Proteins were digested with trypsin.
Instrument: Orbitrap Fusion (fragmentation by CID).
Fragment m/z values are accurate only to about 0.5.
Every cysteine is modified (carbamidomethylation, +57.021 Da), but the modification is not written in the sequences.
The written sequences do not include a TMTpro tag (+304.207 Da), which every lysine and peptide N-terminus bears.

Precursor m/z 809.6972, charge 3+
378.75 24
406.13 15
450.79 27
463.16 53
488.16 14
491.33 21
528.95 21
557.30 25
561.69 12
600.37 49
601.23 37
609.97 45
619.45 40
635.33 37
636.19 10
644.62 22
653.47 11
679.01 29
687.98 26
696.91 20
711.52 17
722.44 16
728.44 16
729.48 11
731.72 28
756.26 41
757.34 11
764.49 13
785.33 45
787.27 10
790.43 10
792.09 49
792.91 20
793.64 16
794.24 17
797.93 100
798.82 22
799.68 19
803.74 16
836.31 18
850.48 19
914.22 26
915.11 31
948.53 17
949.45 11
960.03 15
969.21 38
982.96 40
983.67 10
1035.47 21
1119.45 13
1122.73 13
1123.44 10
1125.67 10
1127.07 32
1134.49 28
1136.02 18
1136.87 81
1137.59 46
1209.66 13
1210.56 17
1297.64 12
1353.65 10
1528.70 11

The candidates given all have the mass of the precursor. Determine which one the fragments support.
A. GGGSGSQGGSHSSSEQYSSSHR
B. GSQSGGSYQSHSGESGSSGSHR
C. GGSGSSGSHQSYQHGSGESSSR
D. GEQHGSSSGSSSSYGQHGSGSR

D = GEQHGSSSGSSSSYGQHGSGSR.

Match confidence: near certain
What each peak is:
ion	m/z
b4^2	378.75
y4	406.13
b6^2	450.79
y5	463.16
b2	491.33
y11^2	561.69
y6	600.37
b10^2	609.97
b3	619.45
b11^2	653.47
b12-H2O^2	687.98
b12^2	696.91
y7	728.44
b4	756.26
b4 isotope	757.34
y16^2	764.49
y8	785.33
precursor-H2O^3	803.74
y18^2	836.31
b15^2	850.48
y9	948.53
y9 isotope	949.45
y20-H2O^2	960.03
y20^2	969.21
b17^2	982.96
y10	1035.47
b21^2	1127.07
y12	1209.66
y14	1353.65